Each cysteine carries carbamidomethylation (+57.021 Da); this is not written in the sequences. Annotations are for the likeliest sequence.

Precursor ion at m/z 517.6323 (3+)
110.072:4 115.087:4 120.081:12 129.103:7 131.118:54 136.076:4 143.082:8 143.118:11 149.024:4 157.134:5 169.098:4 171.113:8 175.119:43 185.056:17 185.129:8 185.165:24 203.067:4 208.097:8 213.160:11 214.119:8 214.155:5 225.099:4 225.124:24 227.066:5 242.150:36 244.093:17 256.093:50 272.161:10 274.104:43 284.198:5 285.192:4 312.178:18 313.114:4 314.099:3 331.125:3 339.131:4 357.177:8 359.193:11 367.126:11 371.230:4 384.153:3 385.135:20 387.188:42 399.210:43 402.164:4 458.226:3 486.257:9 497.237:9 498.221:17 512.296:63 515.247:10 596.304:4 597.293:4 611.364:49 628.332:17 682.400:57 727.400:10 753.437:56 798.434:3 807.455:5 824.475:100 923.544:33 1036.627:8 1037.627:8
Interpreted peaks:
  175.119 y1
  312.178 y2
  399.210 y3
  512.296 y4
  611.364 y5
  682.400 y6
  753.437 y7
  824.475 y8
  923.544 y9
  1036.627 y10
  242.150 b2
  357.177 b3
  515.247 b5
  628.332 b6
  727.400 b7
  798.434 b8
  807.455 y8-NH3
  225.124 b2-NH3
  497.237 b5-H2O
  498.221 b5-NH3
  214.155 a2
  115.087 int AA-CO
  143.082 int AA
  143.118 int VA-CO
  157.134 int AL-CO
  171.113 int VA
  185.056 int DS-H2O
  185.129 int AL
  185.165 int LV-CO
  203.067 int DS
  213.160 int LV
  214.119 int AAA
  225.099 int SH
  244.093 int QD
  256.093 int DSA-H2O
  272.161 int SAL
  274.104 int DSA
  284.198 int ALV
  313.114 int QDS-H2O
  331.125 int QDS
  371.230 int SALV
  387.188 int DSAL
  402.164 int QDSA
  110.072 H immonium
  1037.627 y10 isotope
ID: IQDSALVAAAVLSHR (99%)
Elemental formula: C67H115N21O21
Explained intensity: 84%
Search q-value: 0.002
Order not shown by the fragments: I1-Q2, S4-A5

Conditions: The protease used was trypsin. Instrument used: Q Exactive. Fragmentation used: HCD.